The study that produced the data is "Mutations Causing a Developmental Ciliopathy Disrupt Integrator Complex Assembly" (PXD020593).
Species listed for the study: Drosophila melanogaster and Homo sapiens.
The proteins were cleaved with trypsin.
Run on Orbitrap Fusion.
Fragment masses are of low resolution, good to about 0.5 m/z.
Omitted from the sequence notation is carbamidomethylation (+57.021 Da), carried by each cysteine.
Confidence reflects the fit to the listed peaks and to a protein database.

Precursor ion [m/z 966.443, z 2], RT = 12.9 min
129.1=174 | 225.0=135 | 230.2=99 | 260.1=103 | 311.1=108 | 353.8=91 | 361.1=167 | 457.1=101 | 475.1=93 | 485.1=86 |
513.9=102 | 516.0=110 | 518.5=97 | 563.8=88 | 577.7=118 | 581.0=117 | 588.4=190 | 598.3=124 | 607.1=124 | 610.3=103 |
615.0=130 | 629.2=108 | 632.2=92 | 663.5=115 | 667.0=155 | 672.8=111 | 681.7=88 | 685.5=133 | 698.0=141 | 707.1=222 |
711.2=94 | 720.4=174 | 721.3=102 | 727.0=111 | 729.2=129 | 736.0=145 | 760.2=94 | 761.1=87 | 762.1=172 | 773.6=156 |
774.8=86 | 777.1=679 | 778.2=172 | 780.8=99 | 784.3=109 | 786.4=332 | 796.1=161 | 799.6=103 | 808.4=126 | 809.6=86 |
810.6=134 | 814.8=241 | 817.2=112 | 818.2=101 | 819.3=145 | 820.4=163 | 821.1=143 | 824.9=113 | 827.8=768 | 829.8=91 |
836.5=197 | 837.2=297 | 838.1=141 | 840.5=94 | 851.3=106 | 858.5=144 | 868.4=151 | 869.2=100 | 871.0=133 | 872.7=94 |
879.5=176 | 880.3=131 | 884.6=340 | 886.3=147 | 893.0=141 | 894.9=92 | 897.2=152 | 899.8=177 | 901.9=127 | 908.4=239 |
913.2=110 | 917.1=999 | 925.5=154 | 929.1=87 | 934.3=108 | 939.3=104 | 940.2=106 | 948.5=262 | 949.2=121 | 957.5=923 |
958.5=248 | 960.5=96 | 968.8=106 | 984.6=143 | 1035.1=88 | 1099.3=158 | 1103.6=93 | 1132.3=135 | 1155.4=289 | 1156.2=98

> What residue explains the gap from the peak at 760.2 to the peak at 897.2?
The difference is 137.0, which corresponds to histidine (H), residue mass 137.1.

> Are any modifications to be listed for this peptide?
No, none.

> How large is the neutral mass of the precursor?
1930.871 Da, which is the difference m/z − 1.00728 multiplied by 2.

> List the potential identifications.
ERSEEEHSDNMLNTIK - 0.99

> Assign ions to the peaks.
260.1 → y2 +IK
361.1 → y3 +T
588.4 → y5 +LN
948.5 → y8 +DNM
760.2 → b6
897.2 → b7 +H
1099.3 → b9 +SD
786.4 → b13++
129.1 → y1-H2O
485.1 → b4-NH3
884.6 → b15-H2O++
475.1 → y4 or y8++
957.5 → precursor-H2O++

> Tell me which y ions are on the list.
y2, y3, y5 and y8.